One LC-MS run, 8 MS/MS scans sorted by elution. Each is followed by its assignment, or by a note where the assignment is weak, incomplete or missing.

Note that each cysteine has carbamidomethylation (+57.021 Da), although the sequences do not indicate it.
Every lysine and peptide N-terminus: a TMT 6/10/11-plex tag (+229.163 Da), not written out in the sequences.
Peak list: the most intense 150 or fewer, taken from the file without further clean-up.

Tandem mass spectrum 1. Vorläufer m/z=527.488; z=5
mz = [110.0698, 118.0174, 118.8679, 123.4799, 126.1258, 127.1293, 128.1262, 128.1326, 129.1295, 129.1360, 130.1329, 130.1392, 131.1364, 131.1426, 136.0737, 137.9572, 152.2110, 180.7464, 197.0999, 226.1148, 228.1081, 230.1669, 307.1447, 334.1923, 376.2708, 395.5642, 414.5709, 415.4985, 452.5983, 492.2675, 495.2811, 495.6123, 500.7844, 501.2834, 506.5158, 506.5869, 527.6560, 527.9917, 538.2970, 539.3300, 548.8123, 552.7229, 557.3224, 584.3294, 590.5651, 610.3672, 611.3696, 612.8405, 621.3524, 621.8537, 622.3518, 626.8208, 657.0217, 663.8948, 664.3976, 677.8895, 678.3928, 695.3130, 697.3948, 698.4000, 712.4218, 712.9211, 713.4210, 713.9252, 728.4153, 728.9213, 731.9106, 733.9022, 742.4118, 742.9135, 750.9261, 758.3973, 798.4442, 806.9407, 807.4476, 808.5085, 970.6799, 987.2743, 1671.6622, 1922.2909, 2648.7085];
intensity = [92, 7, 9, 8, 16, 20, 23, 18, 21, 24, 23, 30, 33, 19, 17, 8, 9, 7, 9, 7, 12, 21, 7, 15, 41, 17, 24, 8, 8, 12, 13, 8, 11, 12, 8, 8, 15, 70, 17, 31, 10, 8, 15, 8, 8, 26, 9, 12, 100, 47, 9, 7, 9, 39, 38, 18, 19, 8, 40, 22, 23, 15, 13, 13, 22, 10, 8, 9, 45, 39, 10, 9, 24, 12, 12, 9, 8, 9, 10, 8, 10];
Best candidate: RELRSELAGIEQSHTSAYK (prob. 0.99)
Cleavages seen: 11 of 18 | Precursor neutral mass: 2632.404 Da | Order not fixed by the main ion series: R1-E6, Q12-H14
Assigned peaks: 110.0698 = Imm-H | 126.1258 = reporter ion | 127.1293 = reporter ion | 128.1262 = reporter ion | 128.1326 = reporter ion | 129.1295 = reporter ion | 129.1360 = reporter ion | 130.1329 = reporter ion | 130.1392 = reporter ion | 131.1364 = reporter ion | 131.1426 = reporter ion | 136.0737 = Imm-Y | 230.1669 = intact tag | 334.1923 = b6^3+ | 376.2708 = y1 | 395.5642 = b8^3+ | 414.5709 = b9^3+ | 492.2675 = b6-NH3^2+ | 495.2811 = b11^3+ | 495.6123 = b11^3+ isotope | 500.7844 = b6^2+ | 501.2834 = b6^2+ isotope | 539.3300 = y2 | 548.8123 = b7-NH3^2+ | 557.3224 = b7^2+ | 584.3294 = b8-NH3^2+ | 610.3672 = y3 | 611.3696 = y3 isotope | 612.8405 = b9-NH3^2+ | 621.3524 = b9^2+ | 621.8537 = b9^2+ isotope | 622.3518 = b9^2+ 2nd isotope | 677.8895 = b10^2+ | 678.3928 = b10^2+ isotope | 697.3948 = y4 | 698.4000 = y4 isotope | 733.9022 = b11-NH3^2+ | 742.4118 = b11^2+ | 742.9135 = b11^2+ isotope | 798.4442 = y5

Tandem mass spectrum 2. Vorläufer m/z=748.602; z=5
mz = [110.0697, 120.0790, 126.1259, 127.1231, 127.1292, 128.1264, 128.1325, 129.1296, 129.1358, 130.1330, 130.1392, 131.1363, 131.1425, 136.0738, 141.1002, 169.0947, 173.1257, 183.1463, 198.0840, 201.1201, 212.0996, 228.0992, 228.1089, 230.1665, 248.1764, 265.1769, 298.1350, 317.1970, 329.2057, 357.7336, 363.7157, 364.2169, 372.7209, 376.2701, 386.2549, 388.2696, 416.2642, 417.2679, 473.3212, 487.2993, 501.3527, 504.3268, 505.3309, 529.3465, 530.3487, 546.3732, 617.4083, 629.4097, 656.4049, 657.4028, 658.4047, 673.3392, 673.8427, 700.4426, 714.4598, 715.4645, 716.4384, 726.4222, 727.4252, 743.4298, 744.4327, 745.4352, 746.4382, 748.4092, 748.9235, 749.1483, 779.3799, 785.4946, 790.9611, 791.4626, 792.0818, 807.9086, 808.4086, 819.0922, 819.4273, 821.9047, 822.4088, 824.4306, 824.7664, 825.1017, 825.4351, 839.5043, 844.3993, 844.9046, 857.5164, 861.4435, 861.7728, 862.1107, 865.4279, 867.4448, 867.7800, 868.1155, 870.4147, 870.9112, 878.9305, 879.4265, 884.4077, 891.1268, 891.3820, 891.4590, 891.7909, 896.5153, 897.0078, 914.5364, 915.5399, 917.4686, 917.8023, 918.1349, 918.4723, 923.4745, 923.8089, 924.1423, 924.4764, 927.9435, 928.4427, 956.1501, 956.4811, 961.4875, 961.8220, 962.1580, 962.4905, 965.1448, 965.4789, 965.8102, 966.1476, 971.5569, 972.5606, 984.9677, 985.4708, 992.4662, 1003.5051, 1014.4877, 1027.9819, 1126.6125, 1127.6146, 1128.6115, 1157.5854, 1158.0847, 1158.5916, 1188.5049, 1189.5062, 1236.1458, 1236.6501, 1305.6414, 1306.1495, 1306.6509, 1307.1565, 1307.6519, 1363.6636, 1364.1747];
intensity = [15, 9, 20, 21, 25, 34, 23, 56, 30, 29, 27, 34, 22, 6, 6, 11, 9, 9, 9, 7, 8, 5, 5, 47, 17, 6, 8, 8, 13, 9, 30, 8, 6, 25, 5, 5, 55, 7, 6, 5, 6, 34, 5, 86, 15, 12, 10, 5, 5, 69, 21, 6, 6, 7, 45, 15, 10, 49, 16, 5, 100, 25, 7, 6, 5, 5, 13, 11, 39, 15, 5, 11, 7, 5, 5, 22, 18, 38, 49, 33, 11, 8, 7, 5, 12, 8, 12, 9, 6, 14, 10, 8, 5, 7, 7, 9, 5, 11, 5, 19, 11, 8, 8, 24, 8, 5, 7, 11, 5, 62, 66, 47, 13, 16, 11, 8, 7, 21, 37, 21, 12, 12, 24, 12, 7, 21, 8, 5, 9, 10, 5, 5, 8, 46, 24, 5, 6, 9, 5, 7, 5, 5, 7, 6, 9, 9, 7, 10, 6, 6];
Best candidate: SVLQSINPAEPHRECPNPKPDEAPLQK (prob. 0.99)
Cleavages seen: 20 of 26 | Precursor neutral mass: 3737.974 Da | Order not fixed by the main ion series: H12-C15, P16-N17, P18-K19, P20-D21
Assigned peaks: 110.0697 = Imm-H | 126.1259 = reporter ion | 127.1231 = reporter ion | 127.1292 = reporter ion | 128.1264 = reporter ion | 128.1325 = reporter ion | 129.1296 = reporter ion | 129.1358 = reporter ion | 130.1330 = reporter ion | 130.1392 = reporter ion | 131.1363 = reporter ion | 131.1425 = reporter ion | 141.1002 = PA-CO internal | 169.0947 = PA internal | 173.1257 = SI-CO internal | 201.1201 = SI internal | 212.0996 = NP internal | 230.1665 = intact tag | 298.1350 = PAE internal | 317.1970 = b1 | 357.7336 = y4^2+ | 376.2701 = y1 | 388.2696 = a2 | 416.2642 = b2 | 417.2679 = b2 isotope | 487.2993 = y2-NH3 | 501.3527 = a3 | 504.3268 = y2 | 505.3309 = y2 isotope | 529.3465 = b3 | 530.3487 = b3 isotope | 617.4083 = y3 | 629.4097 = a4 | 657.4028 = b4 | 658.4047 = b4 isotope | 714.4598 = y4 | 715.4645 = y4 isotope | 716.4384 = a5 | 726.4222 = b5-H2O | 727.4252 = b5-H2O isotope | 744.4327 = b5 | 745.4352 = b5 isotope | 746.4382 = b5 2nd isotope | 785.4946 = y5 | 790.9611 = y10^2+ | 791.4626 = y10^2+ isotope | 792.0818 = y16^3+ | 824.4306 = y17^3+ | 824.7664 = y17^3+ isotope | 825.1017 = y17^3+ 2nd isotope | 825.4351 = y17^3+ 3rd isotope | 839.5043 = b6-H2O | 857.5164 = b6 | 867.4448 = y18^3+ | 867.7800 = y18^3+ isotope | 868.1155 = y18^3+ 2nd isotope | 891.1268 = y19^3+ | 891.4590 = y19^3+ isotope | 891.7909 = y19^3+ 2nd isotope | 896.5153 = y12^2+ | 914.5364 = y6 | 915.5399 = y6 isotope | 923.4745 = y20^3+ | 923.8089 = y20^3+ isotope | 924.1423 = y20^3+ 2nd isotope | 924.4764 = y20^3+ 3rd isotope | 961.4875 = y21^3+ | 961.8220 = y21^3+ isotope | 962.1580 = y21^3+ 2nd isotope | 962.4905 = y21^3+ 3rd isotope | 965.4789 = b15-H2O^2+ | 971.5569 = b7 | 972.5606 = b7 isotope | 1014.4877 = b16-NH3^2+ | 1126.6125 = y8 | 1127.6146 = y8 isotope | 1128.6115 = y8 2nd isotope | 1236.1458 = y17^2+ | 1236.6501 = y17^2+ isotope

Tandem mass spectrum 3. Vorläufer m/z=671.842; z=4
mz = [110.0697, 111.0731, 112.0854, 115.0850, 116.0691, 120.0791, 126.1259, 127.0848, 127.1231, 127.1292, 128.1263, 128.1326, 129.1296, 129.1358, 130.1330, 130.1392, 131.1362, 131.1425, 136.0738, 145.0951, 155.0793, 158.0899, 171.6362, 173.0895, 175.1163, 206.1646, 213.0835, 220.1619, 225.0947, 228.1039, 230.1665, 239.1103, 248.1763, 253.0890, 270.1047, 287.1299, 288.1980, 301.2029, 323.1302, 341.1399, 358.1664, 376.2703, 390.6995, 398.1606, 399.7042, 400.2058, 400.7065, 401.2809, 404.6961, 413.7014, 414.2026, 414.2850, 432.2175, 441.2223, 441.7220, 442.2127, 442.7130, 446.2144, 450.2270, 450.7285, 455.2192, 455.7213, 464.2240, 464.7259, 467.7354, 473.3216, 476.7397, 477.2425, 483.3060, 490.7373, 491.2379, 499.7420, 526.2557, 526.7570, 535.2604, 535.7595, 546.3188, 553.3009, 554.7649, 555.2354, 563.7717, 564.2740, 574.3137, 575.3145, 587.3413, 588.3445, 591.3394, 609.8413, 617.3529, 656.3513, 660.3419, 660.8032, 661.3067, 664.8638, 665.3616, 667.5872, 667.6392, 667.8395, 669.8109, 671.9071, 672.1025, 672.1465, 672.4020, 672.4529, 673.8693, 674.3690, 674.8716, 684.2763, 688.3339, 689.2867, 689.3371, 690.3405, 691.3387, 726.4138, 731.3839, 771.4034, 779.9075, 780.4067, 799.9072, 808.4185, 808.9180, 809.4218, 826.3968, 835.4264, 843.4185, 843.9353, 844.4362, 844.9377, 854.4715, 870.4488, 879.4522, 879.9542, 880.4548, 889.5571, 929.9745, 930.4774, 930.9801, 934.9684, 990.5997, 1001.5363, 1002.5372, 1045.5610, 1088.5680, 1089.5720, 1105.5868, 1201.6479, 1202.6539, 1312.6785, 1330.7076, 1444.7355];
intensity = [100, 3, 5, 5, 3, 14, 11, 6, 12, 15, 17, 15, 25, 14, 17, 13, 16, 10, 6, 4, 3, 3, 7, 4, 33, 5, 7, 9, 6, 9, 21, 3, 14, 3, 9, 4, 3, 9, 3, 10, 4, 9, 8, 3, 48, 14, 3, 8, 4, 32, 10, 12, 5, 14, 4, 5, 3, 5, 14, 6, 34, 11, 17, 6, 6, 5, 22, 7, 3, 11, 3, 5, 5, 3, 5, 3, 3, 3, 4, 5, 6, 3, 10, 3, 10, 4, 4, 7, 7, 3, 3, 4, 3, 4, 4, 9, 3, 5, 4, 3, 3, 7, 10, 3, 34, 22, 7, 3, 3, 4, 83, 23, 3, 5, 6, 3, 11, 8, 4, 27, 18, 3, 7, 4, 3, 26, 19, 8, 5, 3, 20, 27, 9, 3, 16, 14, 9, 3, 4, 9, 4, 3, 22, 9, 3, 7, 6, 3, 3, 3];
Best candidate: ALCDHTAAGPDQLSFQRGELLR (prob. 0.99)
Cleavages seen: 17 of 21 | Precursor neutral mass: 2683.339 Da | Order not fixed by the main ion series: S14-R17, G18-E19
Assigned peaks: 110.0697 = Imm-H | 111.0731 = Imm-H isotope | 112.0854 = Imm-R-NH3 | 120.0791 = Imm-F | 126.1259 = reporter ion | 127.0848 = GP-CO internal | 127.1231 = reporter ion | 127.1292 = reporter ion | 128.1263 = reporter ion | 128.1326 = reporter ion | 129.1296 = reporter ion | 129.1358 = reporter ion | 130.1330 = reporter ion | 130.1392 = reporter ion | 131.1362 = reporter ion | 131.1425 = reporter ion | 145.0951 = TA-CO internal | 155.0793 = GP internal | 158.0899 = y1-NH3 | 173.0895 = TA internal | 175.1163 = y1 | 213.0835 = PD internal | 225.0947 = DH-CO internal | 230.1665 = intact tag | 239.1103 = HT internal | 253.0890 = DH internal | 270.1047 = GPD internal | 288.1980 = y2 | 301.2029 = b1 | 341.1399 = PDQ internal | 398.1606 = GPDQ internal | 401.2809 = y3 | 404.6961 = b5-H2O^2+ | 413.7014 = b5^2+ | 414.2026 = b5^2+ isotope | 414.2850 = b2 | 455.2192 = b6-H2O^2+ | 455.7213 = b6-H2O^2+ isotope | 464.2240 = b6^2+ | 464.7259 = b6^2+ isotope | 490.7373 = b7-H2O^2+ | 491.2379 = b7-H2O^2+ isotope | 499.7420 = b7^2+ | 526.2557 = b8-H2O^2+ | 526.7570 = b8-H2O^2+ isotope | 535.2604 = b8^2+ | 535.7595 = b8^2+ isotope | 546.3188 = a3 | 553.3009 = y9^2+ | 554.7649 = b9-H2O^2+ | 563.7717 = b9^2+ | 564.2740 = b9^2+ isotope | 574.3137 = b3 | 575.3145 = b3 isotope | 587.3413 = y5 | 588.3445 = y5 isotope | 609.8413 = y10^2+ | 660.8032 = b11-H2O^2+ | 661.3067 = b11-H2O^2+ isotope | 664.8638 = y11-H2O^2+ | 665.3616 = y11-H2O^2+ isotope | 667.5872 = precursor-NH3^4+ | 667.8395 = precursor-NH3^4+ isotope | 669.8109 = b11^2+ | 673.8693 = y11^2+ | 674.3690 = y11^2+ isotope | 674.8716 = y11^2+ 2nd isotope | 689.3371 = b4 | 690.3405 = b4 isotope | 691.3387 = b4 2nd isotope | 726.4138 = y6-NH3 | 731.3839 = y12^2+ | 779.9075 = y13^2+ | 780.4067 = y13^2+ isotope | 799.9072 = y14-NH3^2+ | 808.4185 = y14^2+ | 808.9180 = y14^2+ isotope | 809.4218 = y14^2+ 2nd isotope | 826.3968 = b5 | 835.4264 = y15-NH3^2+ | 843.9353 = y15^2+ | 844.4362 = y15^2+ isotope | 844.9377 = y15^2+ 2nd isotope | 854.4715 = y7-NH3 | 870.4488 = y16-H2O^2+ | 879.4522 = y16^2+ | 879.9542 = y16^2+ isotope | 880.4548 = y16^2+ 2nd isotope | 929.9745 = y17^2+ | 930.4774 = y17^2+ isotope | 930.9801 = y17^2+ 2nd isotope | 1001.5363 = y8-NH3 | 1002.5372 = y8-NH3 isotope | 1088.5680 = y9-NH3 | 1089.5720 = y9-NH3 isotope | 1105.5868 = y9 | 1201.6479 = y10-NH3 | 1202.6539 = y10-NH3 isotope | 1444.7355 = y12-NH3

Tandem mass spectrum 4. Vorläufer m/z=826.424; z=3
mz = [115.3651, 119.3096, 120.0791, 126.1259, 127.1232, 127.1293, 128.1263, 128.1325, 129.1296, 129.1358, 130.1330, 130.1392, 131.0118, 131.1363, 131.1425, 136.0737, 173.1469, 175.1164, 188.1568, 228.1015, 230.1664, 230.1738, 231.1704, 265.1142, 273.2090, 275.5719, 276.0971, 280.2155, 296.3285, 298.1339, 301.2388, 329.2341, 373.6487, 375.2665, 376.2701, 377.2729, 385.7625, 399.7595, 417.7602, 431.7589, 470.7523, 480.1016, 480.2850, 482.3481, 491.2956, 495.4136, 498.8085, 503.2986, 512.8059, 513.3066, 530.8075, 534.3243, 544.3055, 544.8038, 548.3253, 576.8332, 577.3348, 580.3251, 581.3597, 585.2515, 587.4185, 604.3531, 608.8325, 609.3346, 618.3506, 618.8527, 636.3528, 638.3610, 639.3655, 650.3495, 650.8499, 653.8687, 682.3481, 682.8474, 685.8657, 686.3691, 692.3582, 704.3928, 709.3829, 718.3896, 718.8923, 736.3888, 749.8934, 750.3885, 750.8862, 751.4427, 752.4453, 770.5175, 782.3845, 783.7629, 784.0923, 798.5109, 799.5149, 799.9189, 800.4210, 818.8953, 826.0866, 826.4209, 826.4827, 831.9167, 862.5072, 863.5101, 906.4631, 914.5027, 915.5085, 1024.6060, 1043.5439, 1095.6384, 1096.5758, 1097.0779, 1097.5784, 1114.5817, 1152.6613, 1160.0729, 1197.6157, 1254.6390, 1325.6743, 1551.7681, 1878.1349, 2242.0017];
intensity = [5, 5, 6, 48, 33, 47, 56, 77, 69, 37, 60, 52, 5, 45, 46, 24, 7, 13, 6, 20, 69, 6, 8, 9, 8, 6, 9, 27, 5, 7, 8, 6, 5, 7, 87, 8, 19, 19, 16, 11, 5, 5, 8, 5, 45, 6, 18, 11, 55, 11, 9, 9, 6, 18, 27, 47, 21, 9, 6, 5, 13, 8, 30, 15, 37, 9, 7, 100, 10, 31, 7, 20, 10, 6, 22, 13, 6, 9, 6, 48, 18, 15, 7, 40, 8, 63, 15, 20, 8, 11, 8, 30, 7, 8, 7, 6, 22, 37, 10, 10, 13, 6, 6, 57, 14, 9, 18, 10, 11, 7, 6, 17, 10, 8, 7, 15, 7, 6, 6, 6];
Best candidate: KM[+15.9949]GAPEAGM[+15.9949]AEYLFDK (prob. 0.99)
Cleavages seen: 13 of 15 | Precursor neutral mass: 2476.250 Da | Order not fixed by the main ion series: M2-A4
Assigned peaks: 120.0791 = Imm-F | 126.1259 = reporter ion | 127.1232 = reporter ion | 127.1293 = reporter ion | 128.1263 = reporter ion | 128.1325 = reporter ion | 129.1296 = reporter ion | 129.1358 = reporter ion | 130.1330 = reporter ion | 130.1392 = reporter ion | 131.1363 = reporter ion | 131.1425 = reporter ion | 136.0737 = Imm-Y | 230.1664 = intact tag | 231.1704 = intact tag isotope | 276.0971 = M[+15.9949]GA internal | 298.1339 = APE internal | 376.2701 = y1 | 377.2729 = y1 isotope | 431.7589 = b4^2+ | 480.2850 = b5^2+ | 491.2956 = y2 | 544.8038 = b6^2+ | 580.3251 = b7^2+ | 587.4185 = b1 | 608.8325 = b8^2+ | 609.3346 = b8^2+ isotope | 638.3610 = y3 | 639.3655 = y3 isotope | 682.3481 = b9^2+ | 682.8474 = b9^2+ isotope | 751.4427 = y4 | 752.4453 = y4 isotope | 782.3845 = b11^2+ | 798.5109 = b4-CH4SO | 799.5149 = b4-CH4SO isotope | 826.4209 = precursor^3+ | 862.5072 = b4 | 863.5101 = b4 isotope | 914.5027 = y5 | 915.5085 = y5 isotope | 1024.6060 = b6-CH4SO | 1043.5439 = y6 | 1095.6384 = b7-CH4SO | 1096.5758 = y7-H2O | 1097.5784 = y7-H2O isotope | 1114.5817 = y7 | 1152.6613 = b8-CH4SO | 1197.6157 = y8-CH4SO | 1254.6390 = y9-CH4SO | 1325.6743 = y10-CH4SO | 1551.7681 = y12-CH4SO

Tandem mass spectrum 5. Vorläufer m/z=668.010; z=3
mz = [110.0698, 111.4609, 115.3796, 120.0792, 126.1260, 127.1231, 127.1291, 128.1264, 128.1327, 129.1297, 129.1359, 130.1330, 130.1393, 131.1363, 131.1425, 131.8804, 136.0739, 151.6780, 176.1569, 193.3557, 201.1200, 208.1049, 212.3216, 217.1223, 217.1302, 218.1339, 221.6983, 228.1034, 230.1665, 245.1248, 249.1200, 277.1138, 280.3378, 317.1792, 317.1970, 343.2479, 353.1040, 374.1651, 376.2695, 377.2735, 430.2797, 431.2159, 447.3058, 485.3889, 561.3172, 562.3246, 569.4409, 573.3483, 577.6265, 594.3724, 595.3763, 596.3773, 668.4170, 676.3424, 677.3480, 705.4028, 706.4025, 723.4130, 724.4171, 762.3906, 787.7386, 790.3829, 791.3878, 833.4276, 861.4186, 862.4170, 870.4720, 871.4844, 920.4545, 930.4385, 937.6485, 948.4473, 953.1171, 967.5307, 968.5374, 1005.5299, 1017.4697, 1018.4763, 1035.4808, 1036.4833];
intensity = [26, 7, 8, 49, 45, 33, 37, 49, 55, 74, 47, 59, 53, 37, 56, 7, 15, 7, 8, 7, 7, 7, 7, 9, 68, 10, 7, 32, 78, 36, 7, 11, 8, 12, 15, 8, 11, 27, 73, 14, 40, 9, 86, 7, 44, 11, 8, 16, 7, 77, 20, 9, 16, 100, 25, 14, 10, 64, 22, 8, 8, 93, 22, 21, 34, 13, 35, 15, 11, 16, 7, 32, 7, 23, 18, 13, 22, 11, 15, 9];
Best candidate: SLMDNASSPFEFAK (prob. 0.99)
Cleavages seen: 13 of 13 | Precursor neutral mass: 2001.008 Da | Order not fixed by the main ion series: none
Assigned peaks: 120.0792 = Imm-F | 126.1260 = reporter ion | 127.1231 = reporter ion | 127.1291 = reporter ion | 128.1264 = reporter ion | 128.1327 = reporter ion | 129.1297 = reporter ion | 129.1359 = reporter ion | 130.1330 = reporter ion | 130.1393 = reporter ion | 131.1363 = reporter ion | 131.1425 = reporter ion | 217.1302 = PF-CO internal | 218.1339 = PF-CO internal isotope | 230.1665 = intact tag | 245.1248 = PF internal | 249.1200 = FE-CO internal | 277.1138 = FE internal | 317.1970 = b1 | 374.1651 = PFE internal | 376.2695 = y1 | 377.2735 = y1 isotope | 430.2797 = b2 | 447.3058 = y2 | 561.3172 = b3 | 562.3246 = b3 isotope | 594.3724 = y3 | 595.3763 = y3 isotope | 596.3773 = y3 2nd isotope | 676.3424 = b4 | 677.3480 = b4 isotope | 705.4028 = y4-H2O | 706.4025 = y4-H2O isotope | 723.4130 = y4 | 724.4171 = y4 isotope | 762.3906 = a5 | 790.3829 = b5 | 791.3878 = b5 isotope | 833.4276 = a6 | 861.4186 = b6 | 862.4170 = b6 isotope | 870.4720 = y5 | 920.4545 = a7 | 930.4385 = b7-H2O | 948.4473 = b7 | 967.5307 = y6 | 968.5374 = y6 isotope | 1017.4697 = b8-H2O | 1018.4763 = b8-H2O isotope | 1035.4808 = b8 | 1036.4833 = b8 isotope

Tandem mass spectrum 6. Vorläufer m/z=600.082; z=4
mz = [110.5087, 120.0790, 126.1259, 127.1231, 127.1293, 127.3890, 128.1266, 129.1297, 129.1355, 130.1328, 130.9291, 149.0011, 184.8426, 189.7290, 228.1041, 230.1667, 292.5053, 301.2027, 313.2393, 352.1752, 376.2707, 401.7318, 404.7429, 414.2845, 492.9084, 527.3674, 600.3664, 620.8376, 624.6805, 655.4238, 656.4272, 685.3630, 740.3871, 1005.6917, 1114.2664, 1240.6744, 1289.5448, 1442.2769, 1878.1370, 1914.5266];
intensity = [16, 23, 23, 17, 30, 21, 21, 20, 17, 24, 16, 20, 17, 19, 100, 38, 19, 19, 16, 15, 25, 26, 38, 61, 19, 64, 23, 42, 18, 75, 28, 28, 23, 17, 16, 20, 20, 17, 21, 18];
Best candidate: ALLQM[+15.9949]VQQFAVDFEKR (prob. 0.90)
Cleavages seen: 6 of 15 | Precursor neutral mass: 2396.299 Da | Order not fixed by the main ion series: M5-Q8, F9-D12, F13-R16
Assigned peaks: 120.0790 = Imm-F | 126.1259 = reporter ion | 127.1231 = reporter ion | 127.1293 = reporter ion | 128.1266 = reporter ion | 129.1297 = reporter ion | 129.1355 = reporter ion | 130.1328 = reporter ion | 230.1667 = intact tag | 301.2027 = b1 | 404.7429 = y4^2+ | 414.2845 = b2 | 527.3674 = b3 | 620.8376 = y8^2+ | 655.4238 = b4 | 656.4272 = b4 isotope | 740.3871 = y10-NH3^2+ | 1240.6744 = y8

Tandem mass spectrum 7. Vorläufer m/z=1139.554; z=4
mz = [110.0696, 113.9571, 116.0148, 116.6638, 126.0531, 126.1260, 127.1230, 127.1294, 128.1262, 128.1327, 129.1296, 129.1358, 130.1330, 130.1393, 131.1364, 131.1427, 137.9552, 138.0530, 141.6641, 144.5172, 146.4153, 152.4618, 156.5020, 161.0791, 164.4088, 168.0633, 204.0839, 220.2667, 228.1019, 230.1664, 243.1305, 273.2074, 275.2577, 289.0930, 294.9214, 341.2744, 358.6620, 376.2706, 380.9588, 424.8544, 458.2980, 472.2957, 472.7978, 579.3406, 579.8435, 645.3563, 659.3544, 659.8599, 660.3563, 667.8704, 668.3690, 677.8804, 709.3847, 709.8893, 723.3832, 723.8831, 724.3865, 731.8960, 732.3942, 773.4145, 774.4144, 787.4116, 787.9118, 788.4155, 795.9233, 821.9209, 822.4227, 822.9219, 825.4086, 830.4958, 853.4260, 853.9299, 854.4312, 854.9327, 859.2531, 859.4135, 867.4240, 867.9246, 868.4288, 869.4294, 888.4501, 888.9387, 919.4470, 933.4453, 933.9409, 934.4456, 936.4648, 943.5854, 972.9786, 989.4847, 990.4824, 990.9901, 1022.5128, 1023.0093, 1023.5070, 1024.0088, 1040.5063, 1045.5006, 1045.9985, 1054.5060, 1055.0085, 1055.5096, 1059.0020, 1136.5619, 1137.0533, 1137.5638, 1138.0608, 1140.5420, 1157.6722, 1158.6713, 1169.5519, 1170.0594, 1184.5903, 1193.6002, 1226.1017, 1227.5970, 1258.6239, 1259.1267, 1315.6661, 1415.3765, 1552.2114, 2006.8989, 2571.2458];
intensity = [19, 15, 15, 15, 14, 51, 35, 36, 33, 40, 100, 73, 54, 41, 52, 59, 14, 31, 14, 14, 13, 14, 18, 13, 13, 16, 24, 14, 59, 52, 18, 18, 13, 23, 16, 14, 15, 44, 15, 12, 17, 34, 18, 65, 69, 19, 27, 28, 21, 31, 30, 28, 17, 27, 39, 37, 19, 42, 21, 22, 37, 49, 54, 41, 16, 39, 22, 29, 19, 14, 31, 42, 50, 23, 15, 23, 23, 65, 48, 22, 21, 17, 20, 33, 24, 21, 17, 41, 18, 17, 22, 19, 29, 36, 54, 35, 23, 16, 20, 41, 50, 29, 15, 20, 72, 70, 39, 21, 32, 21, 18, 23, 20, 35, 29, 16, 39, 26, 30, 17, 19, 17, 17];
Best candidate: KQVEVDCQQCMLEILDTAGTEQFTAMRDLYM[+15.9949]K (prob. 0.70); or KQVEVDCQQCMLEILDTAGTEQFTAM[+15.9949]RDLYMK (prob. 0.15)
Precursor neutral mass: 4554.187 Da
Assigned peaks, assuming the first: 126.1260 = reporter ion | 127.1230 = reporter ion | 127.1294 = reporter ion | 128.1262 = reporter ion | 128.1327 = reporter ion | 129.1296 = reporter ion | 129.1358 = reporter ion | 130.1330 = reporter ion | 130.1393 = reporter ion | 131.1364 = reporter ion | 131.1427 = reporter ion | 230.1664 = intact tag | 376.2706 = y1 | 472.2957 = b4^2+ | 472.7978 = b4^2+ isotope | 579.3406 = b6^2+ | 579.8435 = b6^2+ isotope | 659.3544 = b7^2+ | 659.8599 = b7^2+ isotope | 660.3563 = b7^2+ 2nd isotope | 723.3832 = b8^2+ | 723.8831 = b8^2+ isotope | 724.3865 = b8^2+ 2nd isotope | 787.4116 = b9^2+ | 787.9118 = b9^2+ isotope | 788.4155 = b9^2+ 2nd isotope | 867.4240 = b10^2+ | 943.5854 = b4 | 989.4847 = b12^2+ | 1022.5128 = y16-CH4SO^2+ | 1023.0093 = y16-CH4SO^2+ isotope | 1023.5070 = y16-CH4SO^2+ 2nd isotope | 1024.0088 = y16-CH4SO^2+ 3rd isotope | 1045.5006 = b13-NH3^2+ | 1045.9985 = b13-NH3^2+ isotope | 1054.5060 = y16^2+ | 1055.0085 = y16^2+ isotope | 1055.5096 = y16^2+ 2nd isotope | 1157.6722 = b6 | 1158.6713 = b6 isotope | 1184.5903 = y7-NH3

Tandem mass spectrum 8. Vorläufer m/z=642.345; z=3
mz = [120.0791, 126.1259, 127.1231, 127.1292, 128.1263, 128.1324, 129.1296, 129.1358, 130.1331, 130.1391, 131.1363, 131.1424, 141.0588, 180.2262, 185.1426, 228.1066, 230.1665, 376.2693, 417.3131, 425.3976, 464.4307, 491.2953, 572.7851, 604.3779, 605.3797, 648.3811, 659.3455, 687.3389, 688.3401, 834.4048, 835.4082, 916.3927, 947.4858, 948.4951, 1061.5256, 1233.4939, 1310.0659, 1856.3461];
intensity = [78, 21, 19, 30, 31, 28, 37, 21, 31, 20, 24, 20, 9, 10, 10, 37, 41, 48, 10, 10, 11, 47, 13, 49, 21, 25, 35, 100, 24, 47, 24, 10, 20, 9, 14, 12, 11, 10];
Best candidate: VDNEFLNM[+15.9949]LLDK (prob. 0.99)
Cleavages seen: 7 of 11 | Precursor neutral mass: 1924.013 Da | Order not fixed by the main ion series: V1-E4, M8-L9
Assigned peaks: 120.0791 = Imm-F | 126.1259 = reporter ion | 127.1231 = reporter ion | 127.1292 = reporter ion | 128.1263 = reporter ion | 128.1324 = reporter ion | 129.1296 = reporter ion | 129.1358 = reporter ion | 130.1331 = reporter ion | 130.1391 = reporter ion | 131.1363 = reporter ion | 131.1424 = reporter ion | 230.1665 = intact tag | 376.2693 = y1 | 491.2953 = y2 | 604.3779 = y3 | 605.3797 = y3 isotope | 659.3455 = a4 | 687.3389 = b4 | 688.3401 = b4 isotope | 834.4048 = b5 | 835.4082 = b5 isotope | 947.4858 = b6 | 948.4951 = b6 isotope | 1061.5256 = b7

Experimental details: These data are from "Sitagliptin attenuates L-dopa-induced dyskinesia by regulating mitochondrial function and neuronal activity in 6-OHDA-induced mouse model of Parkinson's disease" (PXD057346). Source organism: Mus musculus. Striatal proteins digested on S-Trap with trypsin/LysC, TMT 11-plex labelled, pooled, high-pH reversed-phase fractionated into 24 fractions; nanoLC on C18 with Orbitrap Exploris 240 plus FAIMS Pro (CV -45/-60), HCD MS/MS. Sample details: run type: fraction series; material: striatum; mixed conditions: vehicle + L-dopa and sitagliptin + L-dopa; fraction: fraction 09. The peptides result from digestion with trypsin. These are HCD spectra acquired on Orbitrap Exploris 240.